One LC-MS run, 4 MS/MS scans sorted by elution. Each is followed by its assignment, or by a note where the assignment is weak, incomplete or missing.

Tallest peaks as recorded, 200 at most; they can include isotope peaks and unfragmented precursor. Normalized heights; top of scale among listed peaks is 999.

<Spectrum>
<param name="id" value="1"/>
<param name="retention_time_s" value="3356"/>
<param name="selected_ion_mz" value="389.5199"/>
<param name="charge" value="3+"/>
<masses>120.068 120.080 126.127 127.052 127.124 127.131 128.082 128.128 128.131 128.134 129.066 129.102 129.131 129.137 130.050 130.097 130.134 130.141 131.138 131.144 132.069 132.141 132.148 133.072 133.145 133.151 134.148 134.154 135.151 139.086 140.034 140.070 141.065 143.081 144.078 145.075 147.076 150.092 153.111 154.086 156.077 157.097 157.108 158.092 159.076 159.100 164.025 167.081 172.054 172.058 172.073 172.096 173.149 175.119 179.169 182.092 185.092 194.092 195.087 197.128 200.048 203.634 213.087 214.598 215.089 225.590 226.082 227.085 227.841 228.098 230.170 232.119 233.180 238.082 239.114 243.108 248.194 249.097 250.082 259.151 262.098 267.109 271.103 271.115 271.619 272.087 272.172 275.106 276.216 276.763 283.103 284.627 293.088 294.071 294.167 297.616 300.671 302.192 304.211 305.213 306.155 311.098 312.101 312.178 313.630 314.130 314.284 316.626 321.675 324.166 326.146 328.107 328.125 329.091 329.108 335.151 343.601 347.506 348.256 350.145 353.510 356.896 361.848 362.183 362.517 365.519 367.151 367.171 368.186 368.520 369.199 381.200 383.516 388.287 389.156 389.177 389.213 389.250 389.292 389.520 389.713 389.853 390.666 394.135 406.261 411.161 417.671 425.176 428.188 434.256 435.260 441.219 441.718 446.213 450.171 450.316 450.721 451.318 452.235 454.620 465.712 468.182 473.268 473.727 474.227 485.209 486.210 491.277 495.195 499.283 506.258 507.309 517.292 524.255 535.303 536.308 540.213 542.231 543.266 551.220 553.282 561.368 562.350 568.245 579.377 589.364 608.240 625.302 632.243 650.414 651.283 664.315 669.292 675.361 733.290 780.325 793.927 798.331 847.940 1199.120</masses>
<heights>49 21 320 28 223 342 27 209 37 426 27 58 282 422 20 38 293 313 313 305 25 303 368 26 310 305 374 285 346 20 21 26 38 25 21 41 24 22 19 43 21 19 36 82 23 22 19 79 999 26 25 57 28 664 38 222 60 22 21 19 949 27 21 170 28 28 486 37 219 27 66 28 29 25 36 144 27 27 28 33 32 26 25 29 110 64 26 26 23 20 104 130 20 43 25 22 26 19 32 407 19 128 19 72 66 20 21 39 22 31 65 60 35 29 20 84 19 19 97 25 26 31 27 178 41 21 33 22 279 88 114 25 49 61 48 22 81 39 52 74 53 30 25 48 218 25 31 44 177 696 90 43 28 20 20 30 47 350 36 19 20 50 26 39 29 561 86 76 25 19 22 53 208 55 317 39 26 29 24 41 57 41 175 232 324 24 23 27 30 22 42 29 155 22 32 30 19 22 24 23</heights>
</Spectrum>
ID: [TMTpro]-ETM[Oxidation]S[Phospho]VSL
Probability: 0.45
Other contenders: [TMTpro]-ETM[Oxidation]SVS[Phospho]L [0.05]; something unlisted [0.50]
The doubt is over which residue is modified.
Observed mass: 1165.538 Da
Assignments, assuming the first: 126.127 = reporter ion | 127.124 = reporter ion | 127.131 = reporter ion | 128.128 = reporter ion | 128.131 = reporter ion | 128.134 = reporter ion | 129.131 = reporter ion | 129.137 = reporter ion | 130.134 = reporter ion | 130.141 = reporter ion | 131.138 = reporter ion | 131.144 = reporter ion | 132.141 = reporter ion | 132.148 = reporter ion | 133.145 = reporter ion | 133.151 = reporter ion | 134.148 = reporter ion | 134.154 = reporter ion | 135.151 = reporter ion | 368.186 = prec-CH4SO+++ | 368.520 = prec-CH4SO+++ 13C | 383.516 = prec-H2O+++ | 389.520 = prec+++ | 389.853 = prec+++ 13C | 406.261 = a1+ | 434.256 = b1+ | 435.260 = b1+ 13C | 485.209 = y4+ | 486.210 = y4+ 13C | 507.309 = a2+ | 517.292 = b2-H2O+ | 535.303 = b2+ | 536.308 = b2+ 13C | 568.245 = y5-CH4SO+ | 632.243 = y5+ | 669.292 = y6-CH4SO+ | 733.290 = y6+

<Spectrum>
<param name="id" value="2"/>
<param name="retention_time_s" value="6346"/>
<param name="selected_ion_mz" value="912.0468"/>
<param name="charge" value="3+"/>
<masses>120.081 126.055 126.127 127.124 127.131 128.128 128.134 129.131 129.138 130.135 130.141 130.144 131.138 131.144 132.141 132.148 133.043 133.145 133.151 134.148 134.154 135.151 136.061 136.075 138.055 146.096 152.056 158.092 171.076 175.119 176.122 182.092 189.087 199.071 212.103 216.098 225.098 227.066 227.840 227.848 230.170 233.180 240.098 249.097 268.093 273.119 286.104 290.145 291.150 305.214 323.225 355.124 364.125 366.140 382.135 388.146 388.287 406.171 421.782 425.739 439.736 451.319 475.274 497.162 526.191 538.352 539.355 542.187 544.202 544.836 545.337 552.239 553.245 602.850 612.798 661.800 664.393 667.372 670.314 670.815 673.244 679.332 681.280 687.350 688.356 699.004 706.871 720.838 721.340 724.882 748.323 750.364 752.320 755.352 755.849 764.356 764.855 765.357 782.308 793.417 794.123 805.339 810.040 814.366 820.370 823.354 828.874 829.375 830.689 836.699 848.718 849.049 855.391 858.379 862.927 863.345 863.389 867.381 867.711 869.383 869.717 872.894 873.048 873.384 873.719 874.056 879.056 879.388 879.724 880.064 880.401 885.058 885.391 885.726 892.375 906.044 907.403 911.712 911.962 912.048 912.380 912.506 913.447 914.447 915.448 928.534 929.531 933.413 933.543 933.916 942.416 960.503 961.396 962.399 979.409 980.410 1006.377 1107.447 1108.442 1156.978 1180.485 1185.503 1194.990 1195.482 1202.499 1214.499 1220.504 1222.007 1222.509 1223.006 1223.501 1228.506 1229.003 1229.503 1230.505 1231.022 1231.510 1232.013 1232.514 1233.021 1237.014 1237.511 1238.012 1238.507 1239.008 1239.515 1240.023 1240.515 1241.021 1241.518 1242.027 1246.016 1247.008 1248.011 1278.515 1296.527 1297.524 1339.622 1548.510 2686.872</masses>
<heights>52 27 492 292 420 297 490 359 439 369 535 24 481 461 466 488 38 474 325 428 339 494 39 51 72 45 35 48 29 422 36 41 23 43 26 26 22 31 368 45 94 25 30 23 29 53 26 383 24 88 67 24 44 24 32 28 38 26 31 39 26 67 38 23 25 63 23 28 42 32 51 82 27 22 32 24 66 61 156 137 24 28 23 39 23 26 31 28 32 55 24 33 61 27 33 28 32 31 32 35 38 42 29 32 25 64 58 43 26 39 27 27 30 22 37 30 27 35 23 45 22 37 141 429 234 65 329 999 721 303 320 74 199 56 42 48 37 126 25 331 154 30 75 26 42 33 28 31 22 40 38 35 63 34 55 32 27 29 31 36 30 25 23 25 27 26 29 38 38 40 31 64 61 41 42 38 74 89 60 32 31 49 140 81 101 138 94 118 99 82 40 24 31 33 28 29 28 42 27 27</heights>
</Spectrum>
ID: [TMTpro]-SRENSVC[Carbamidomethyl]SDTSESS[Phospho]AAEFDDR at M+1
Probability: 0.90
Other contenders: [TMTpro]-SRENSVC[Carbamidomethyl]SDTSES[Phospho]SAAEFDDR at M+1 [0.10]
The doubt is over which residue is modified.
Modifications: a TMTpro tag on the N-terminus, carbamidomethylation on C7 and phosphorylation on S14; Observed mass: 2733.119 Da (M+1 peak)
Assignments, assuming the first: 120.081 = immonium F | 126.127 = reporter ion | 127.124 = reporter ion | 127.131 = reporter ion | 128.128 = reporter ion | 128.134 = reporter ion | 129.131 = reporter ion | 129.138 = reporter ion | 130.135 = reporter ion | 130.141 = reporter ion | 130.144 = reporter ion | 131.138 = reporter ion | 131.144 = reporter ion | 132.141 = reporter ion | 132.148 = reporter ion | 133.043 = immonium C(cam) | 133.145 = reporter ion | 133.151 = reporter ion | 134.148 = reporter ion | 134.154 = reporter ion | 135.151 = reporter ion | 158.092 = y1-NH3+ | 175.119 = y1+ | 176.122 = y1+ 13C | 273.119 = y2-NH3+ | 290.145 = y2+ | 291.150 = y2+ 13C | 305.214 = whole tag | 388.146 = y3-NH3+ | 439.736 = b5++ | 552.239 = y4+ | 553.245 = y4+ 13C | 612.798 = b8++ | 661.800 = b9-NH3++ | 670.314 = b9++ | 670.815 = b9++ 13C | 681.280 = y5+ | 720.838 = b10++ | 721.340 = b10++ 13C | 752.320 = y6+ | 755.352 = b11-H2O++ | 755.849 = b11-H2O++ 13C | 764.356 = b11++ | 764.855 = b11++ 13C | 765.357 = b11++ 13C2 | 805.339 = y7-H2O+ | 820.370 = b12-NH3++ | 823.354 = y7+ | 828.874 = b12++ | 829.375 = b12++ 13C | 863.389 = b13-H2O++ | 879.056 = prec-H3PO4+++ | 879.388 = prec-H3PO4+++ 13C | 879.724 = prec-H3PO4+++ 13C2 | 880.064 = prec-H3PO4+++ 13C3 | 892.375 = y8-H3PO4+ | 906.044 = prec-NH3+++ | 911.712 = prec+++ | 912.048 = prec+++ 13C | 912.380 = prec+++ 13C2 | 942.416 = b15-H3PO4++ | 960.503 = b6-NH3+ | 979.409 = y9-H3PO4+ | 980.410 = y9-H3PO4+ 13C | 1108.442 = y10-H3PO4+ | 1296.527 = y12-H3PO4+ | 1297.524 = y12-H3PO4+ 13C | 1339.622 = b9+

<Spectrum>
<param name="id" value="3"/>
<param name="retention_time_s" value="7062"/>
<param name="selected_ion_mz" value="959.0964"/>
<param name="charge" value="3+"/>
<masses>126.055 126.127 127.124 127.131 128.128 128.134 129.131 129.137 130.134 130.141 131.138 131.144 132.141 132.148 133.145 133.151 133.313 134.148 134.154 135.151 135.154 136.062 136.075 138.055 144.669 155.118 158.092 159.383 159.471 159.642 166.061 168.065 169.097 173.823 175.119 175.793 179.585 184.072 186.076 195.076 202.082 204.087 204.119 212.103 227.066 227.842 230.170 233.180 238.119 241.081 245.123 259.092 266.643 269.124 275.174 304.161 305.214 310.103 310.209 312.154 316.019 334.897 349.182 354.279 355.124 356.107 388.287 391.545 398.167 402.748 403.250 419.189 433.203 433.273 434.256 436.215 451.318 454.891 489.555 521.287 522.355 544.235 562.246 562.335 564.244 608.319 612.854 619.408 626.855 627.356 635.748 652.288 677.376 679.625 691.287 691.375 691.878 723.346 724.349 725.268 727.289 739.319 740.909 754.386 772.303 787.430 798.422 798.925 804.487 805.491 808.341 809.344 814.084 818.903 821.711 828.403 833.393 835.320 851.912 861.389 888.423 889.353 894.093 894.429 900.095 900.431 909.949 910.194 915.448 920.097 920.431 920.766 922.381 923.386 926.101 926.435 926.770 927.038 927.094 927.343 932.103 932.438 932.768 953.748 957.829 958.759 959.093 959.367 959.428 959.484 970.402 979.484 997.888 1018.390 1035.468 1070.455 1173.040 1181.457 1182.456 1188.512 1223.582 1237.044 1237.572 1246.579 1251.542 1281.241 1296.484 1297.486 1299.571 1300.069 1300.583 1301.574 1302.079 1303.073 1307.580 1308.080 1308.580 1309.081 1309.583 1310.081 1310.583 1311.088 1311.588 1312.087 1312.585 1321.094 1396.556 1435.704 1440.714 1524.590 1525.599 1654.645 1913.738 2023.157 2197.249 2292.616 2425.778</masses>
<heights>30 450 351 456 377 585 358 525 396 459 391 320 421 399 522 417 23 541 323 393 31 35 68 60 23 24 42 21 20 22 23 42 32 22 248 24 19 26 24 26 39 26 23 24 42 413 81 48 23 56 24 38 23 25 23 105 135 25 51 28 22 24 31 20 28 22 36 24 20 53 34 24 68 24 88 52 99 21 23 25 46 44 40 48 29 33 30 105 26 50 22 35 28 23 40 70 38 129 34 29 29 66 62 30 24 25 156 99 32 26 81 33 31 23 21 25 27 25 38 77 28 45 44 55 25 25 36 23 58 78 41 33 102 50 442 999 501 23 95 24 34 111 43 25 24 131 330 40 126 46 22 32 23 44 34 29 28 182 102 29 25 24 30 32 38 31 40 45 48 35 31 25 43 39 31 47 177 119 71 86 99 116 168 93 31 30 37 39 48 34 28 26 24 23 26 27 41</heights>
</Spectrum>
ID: [TMTpro]-EK[TMTpro]QEEEVDYES[Phospho]EEEEER at M+1
Probability: 0.99
Modifications: a TMTpro tag on the N-terminus, a TMTpro tag on K2 and phosphorylation on S11; Observed mass: 2874.267 Da (M+1 peak)
Assignments: 126.127 = reporter ion | 127.124 = reporter ion | 127.131 = reporter ion | 128.128 = reporter ion | 128.134 = reporter ion | 129.131 = reporter ion | 129.137 = reporter ion | 130.134 = reporter ion | 130.141 = reporter ion | 131.138 = reporter ion | 131.144 = reporter ion | 132.141 = reporter ion | 132.148 = reporter ion | 133.145 = reporter ion | 133.151 = reporter ion | 134.148 = reporter ion | 134.154 = reporter ion | 135.151 = reporter ion | 135.154 = reporter ion | 136.075 = immonium Y | 158.092 = y1-NH3+ | 175.119 = y1+ | 304.161 = y2+ | 305.214 = whole tag | 433.203 = y3+ | 434.256 = b1+ | 544.235 = y4-H2O+ | 562.246 = y4+ | 562.335 = b4++ | 626.855 = b5++ | 627.356 = b5++ 13C | 691.287 = y5+ | 691.375 = b6++ | 691.878 = b6++ 13C | 740.909 = b7++ | 798.422 = b8++ | 798.925 = b8++ 13C | 889.353 = y7-H3PO4+ | 926.101 = prec-H3PO4+++ | 926.435 = prec-H3PO4+++ 13C | 926.770 = prec-H3PO4+++ 13C2 | 958.759 = prec+++ | 959.093 = prec+++ 13C | 959.428 = prec+++ 13C2 | 1018.390 = y8-H3PO4+ | 1181.457 = y9-H3PO4+ | 1182.456 = y9-H3PO4+ 13C | 1296.484 = y10-H3PO4+ | 1297.486 = y10-H3PO4+ 13C | 1524.590 = y12-H3PO4+ | 1525.599 = y12-H3PO4+ 13C

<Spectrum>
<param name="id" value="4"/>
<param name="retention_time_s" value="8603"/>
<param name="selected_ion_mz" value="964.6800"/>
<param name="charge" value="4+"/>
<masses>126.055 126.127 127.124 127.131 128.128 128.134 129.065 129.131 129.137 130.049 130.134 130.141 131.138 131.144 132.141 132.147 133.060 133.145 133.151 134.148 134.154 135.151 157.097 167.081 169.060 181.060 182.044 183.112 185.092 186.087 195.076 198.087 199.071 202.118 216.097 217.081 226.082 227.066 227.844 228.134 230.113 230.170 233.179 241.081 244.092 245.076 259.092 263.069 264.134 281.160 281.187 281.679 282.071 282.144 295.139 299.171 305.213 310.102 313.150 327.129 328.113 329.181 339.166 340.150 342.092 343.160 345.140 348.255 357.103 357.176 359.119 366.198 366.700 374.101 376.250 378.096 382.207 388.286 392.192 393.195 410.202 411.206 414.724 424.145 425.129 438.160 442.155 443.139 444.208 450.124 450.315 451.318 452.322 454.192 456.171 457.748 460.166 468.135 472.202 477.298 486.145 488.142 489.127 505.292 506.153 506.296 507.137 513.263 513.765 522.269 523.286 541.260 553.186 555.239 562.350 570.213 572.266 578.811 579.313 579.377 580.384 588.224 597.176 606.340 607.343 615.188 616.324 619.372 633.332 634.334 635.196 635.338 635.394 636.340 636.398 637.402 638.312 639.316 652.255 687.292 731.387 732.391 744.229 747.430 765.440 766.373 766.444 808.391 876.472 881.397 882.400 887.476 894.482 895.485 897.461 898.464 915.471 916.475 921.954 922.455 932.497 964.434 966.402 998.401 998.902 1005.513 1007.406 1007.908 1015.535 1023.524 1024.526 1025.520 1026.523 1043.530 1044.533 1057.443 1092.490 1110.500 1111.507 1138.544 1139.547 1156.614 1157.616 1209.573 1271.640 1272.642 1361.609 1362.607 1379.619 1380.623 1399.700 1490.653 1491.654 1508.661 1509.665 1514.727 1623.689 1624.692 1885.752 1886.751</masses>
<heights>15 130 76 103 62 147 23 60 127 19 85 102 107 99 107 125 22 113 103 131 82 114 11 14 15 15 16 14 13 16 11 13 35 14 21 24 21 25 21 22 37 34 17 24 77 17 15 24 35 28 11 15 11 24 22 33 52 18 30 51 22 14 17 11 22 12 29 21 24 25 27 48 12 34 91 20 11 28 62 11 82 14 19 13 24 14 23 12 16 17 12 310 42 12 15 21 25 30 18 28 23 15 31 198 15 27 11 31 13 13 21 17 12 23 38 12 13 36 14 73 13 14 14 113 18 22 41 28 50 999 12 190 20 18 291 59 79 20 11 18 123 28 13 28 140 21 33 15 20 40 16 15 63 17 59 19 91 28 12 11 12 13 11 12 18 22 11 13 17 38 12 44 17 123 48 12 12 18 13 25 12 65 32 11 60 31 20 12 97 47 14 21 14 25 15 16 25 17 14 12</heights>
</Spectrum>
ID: unidentified
Observed mass: 3854.691 Da

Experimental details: Sample source (organism): Homo sapiens. The study identifies TBK1 phosphorylation targets linked to ALS/FTD by comparing isogenic induced pluripotent stem cell lines with different TBK1 genotypes, both as proliferating stem cells and as induced excitatory neurons. Samples were multiplexed with TMTpro 18-plex labels and analysed by phosphoproteomics normalised to protein abundance. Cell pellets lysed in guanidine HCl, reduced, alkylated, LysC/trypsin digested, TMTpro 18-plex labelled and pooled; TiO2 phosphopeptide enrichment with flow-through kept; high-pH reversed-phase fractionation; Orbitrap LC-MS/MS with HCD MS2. Experimental condition: method: TMTpro 18-plex, Orbitrap HCD MS2. Cleaved with trypsin. MS2 fragmentation method: HCD.